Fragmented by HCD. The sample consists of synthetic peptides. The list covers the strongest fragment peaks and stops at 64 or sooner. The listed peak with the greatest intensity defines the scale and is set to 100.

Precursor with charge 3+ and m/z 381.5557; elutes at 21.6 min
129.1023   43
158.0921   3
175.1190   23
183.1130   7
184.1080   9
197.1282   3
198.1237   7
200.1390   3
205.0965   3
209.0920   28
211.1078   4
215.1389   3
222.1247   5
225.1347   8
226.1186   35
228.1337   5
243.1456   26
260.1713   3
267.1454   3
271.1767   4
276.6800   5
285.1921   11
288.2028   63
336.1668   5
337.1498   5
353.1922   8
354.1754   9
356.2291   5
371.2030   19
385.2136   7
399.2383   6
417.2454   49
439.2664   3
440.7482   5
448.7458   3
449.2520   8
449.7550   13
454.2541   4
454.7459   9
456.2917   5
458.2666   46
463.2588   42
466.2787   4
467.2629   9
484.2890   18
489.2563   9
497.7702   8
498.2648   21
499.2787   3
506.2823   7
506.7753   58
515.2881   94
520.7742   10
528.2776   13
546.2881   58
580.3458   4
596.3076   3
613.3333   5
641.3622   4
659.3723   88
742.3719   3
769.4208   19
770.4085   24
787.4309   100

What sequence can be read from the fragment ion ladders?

For precursor m/z 381.5557 and charge 3+: neutral mass 1141.645 Da.

We read the y series from the C-terminus, starting from water plus a proton (19.018):
y1 175.1190: +156.1012 = R
y2 288.2028: +113.0838 = L/I
y3 417.2454: +129.0426 = E
y4 546.2881: +129.0427 = E
y5 659.3723: +113.0842 = L/I
y6 787.4309: +128.0586 = Q
Last y ion to whole peptide (MH+): 355.22 = residues left unassigned

b ladder, read from the N-terminal end, beginning with a proton (1.007):
b2 228.1337: +227.1264 = a mass that would fit A + R, or L/I + N, or Q + V
b3 356.2291: +128.0954 = K
b4 484.2890: +128.0599 = Q

These singly charged ions give only part of the sequence: [227.1264]KQLEELR. L is written for L/I.

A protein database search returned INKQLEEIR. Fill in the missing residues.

- IN: calculated 227.127, observed 227.1264
Its calculated mass is 1141.646 Da, and the precursor gives 1141.645.

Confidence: 99%
Annotation:
y1-NH3: 158.09
y1: 175.12
a2: 200.14
b2-NH3: 211.11
b2: 228.13
int(NK): 243.15
y2-NH3: 271.18
y2: 288.20
b3: 356.23
int(NKQ): 371.20
y6-H2O++: 385.21
y3-H2O: 399.24
y3: 417.25
y7-NH3++: 449.76
a4: 456.29
y7++: 458.27
b4-H2O: 466.28
b4-NH3: 467.26
b4: 484.29
y8-H2O++: 506.28
y8-NH3++: 506.78
y8++: 515.29
y4-H2O: 528.28
y4: 546.29
b5-NH3: 580.35
y5-H2O: 641.36
y5: 659.37
y6-H2O: 769.42
y6-NH3: 770.41
y6: 787.43